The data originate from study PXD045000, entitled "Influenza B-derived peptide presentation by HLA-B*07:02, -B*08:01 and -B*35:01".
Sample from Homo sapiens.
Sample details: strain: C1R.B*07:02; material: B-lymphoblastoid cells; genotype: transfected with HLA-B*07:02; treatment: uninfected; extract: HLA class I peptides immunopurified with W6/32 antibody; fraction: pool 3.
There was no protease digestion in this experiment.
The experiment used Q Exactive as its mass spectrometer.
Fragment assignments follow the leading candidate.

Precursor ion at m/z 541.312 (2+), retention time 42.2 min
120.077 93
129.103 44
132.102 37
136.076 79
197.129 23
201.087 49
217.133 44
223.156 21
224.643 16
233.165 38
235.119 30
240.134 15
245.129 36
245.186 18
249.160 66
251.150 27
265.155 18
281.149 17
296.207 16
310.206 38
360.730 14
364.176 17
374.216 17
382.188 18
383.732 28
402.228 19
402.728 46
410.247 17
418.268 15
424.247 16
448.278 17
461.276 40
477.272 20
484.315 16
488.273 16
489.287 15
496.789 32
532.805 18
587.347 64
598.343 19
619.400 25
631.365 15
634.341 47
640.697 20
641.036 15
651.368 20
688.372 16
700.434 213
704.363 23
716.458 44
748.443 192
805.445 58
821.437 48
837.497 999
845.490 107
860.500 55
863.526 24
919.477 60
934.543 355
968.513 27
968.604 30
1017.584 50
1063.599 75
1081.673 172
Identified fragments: y5 (587.347) | y6 (700.434) | y7 (837.497) | y8 (934.543) | b2 (245.129) | b3 (382.188) | b5 (651.368) | b7 (863.526) | b8++ (496.789) | y2-H2O (201.087) | y7-H2O++ (410.247) | b3-H2O (364.176) | b5-NH3 (634.341) | b8-NH3++ (488.273) | a2 (217.133) | precursor-NH3++ (532.805) | int(HL-CO) (223.156) | int(PH) (235.119) | int(HL) (251.150) | int(PHLRVL) (716.458)
ID: FPHLRVLEA
Estimated confidence: 99%
Explained intensity: 54%
Source protein: Peroxisomal N(1)-acetyl-spermine/spermidine oxidase (PAOX, Q6QHF9)
Position in protein: 38-46
Species: Homo sapiens
Residues the ladder does not order: V6-L7